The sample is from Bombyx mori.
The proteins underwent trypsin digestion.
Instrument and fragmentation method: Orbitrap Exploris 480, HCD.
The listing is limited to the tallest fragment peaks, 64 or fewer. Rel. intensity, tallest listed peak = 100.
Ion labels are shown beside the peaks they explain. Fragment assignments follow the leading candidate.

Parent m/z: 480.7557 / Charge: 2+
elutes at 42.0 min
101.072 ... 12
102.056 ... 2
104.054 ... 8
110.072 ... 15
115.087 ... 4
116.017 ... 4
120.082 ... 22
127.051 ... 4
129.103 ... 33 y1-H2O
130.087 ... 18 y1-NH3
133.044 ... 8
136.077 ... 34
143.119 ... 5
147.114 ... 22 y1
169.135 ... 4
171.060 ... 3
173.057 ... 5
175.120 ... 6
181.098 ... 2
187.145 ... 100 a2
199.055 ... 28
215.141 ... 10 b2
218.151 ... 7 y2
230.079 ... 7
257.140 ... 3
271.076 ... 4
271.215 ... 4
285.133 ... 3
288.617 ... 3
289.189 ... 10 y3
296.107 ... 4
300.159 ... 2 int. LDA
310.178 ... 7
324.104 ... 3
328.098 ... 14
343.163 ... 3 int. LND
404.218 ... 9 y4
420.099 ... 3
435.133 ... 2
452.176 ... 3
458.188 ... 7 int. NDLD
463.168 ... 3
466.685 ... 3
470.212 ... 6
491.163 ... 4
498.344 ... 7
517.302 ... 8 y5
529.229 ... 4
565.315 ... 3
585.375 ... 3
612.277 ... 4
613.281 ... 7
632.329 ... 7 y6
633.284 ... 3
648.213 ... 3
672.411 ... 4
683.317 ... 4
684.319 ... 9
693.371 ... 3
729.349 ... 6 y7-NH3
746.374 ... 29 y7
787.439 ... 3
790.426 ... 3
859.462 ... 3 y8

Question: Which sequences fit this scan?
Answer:
  TLNDLDAAK (confidence 99%)